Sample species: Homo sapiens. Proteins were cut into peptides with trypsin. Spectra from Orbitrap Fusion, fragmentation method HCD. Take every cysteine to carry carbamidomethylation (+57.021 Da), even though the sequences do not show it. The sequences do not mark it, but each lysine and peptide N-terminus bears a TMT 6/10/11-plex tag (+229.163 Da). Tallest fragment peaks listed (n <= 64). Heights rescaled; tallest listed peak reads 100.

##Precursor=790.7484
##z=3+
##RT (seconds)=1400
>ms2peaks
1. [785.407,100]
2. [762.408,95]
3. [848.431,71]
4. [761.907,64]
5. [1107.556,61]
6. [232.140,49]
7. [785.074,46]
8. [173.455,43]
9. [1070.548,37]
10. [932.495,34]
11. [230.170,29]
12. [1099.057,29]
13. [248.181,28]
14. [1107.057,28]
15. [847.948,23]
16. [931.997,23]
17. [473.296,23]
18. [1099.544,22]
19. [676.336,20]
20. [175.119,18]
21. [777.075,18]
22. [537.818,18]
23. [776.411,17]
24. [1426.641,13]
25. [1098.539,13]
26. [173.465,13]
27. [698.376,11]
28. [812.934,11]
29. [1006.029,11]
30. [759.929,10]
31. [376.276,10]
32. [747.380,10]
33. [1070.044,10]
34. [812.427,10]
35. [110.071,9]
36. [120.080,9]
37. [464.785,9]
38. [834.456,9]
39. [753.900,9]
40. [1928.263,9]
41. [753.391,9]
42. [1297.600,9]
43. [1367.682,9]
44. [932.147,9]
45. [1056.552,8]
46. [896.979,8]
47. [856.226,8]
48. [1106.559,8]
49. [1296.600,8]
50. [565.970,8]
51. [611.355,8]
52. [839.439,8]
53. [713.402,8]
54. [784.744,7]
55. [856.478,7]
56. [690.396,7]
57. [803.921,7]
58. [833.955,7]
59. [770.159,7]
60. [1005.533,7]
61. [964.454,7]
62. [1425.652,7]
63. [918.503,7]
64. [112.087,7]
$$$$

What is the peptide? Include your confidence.
SKRDEFWDTAPAFEGR (confidence 0.99)

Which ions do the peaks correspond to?
112.087 (imm(R-NH3)), 120.080 (imm(F)), 175.119 (y1), 230.170 (intact tag), 232.140 (y2), 464.785 (b4-NH3++), 473.296 (b4++), 537.818 (b5++), 611.355 (b6++), 676.336 (y6), 747.380 (y7), 753.391 (b8-NH3++), 761.907 (b8++), 762.408 (b8++ isotope), 784.744 (p-H2O+++), 785.074 (p-NH3+++), 785.407 (p-NH3+++ isotope), 803.921 (b9-NH3++), 812.427 (b9++), 812.934 (b9++ isotope), 839.439 (b10-NH3++), 847.948 (b10++), 848.431 (y8), 931.997 (b12++), 932.495 (b12++ isotope), 1005.533 (b13++), 1006.029 (b13++ isotope), 1070.044 (b14++), 1098.539 (b15++), 1296.600 (y11), 1297.600 (y11 isotope), 1425.652 (y12)

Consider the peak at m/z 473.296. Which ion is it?
That peak, m/z 473.296, is b4++: the first 4 residues (SKRD), charge 2+.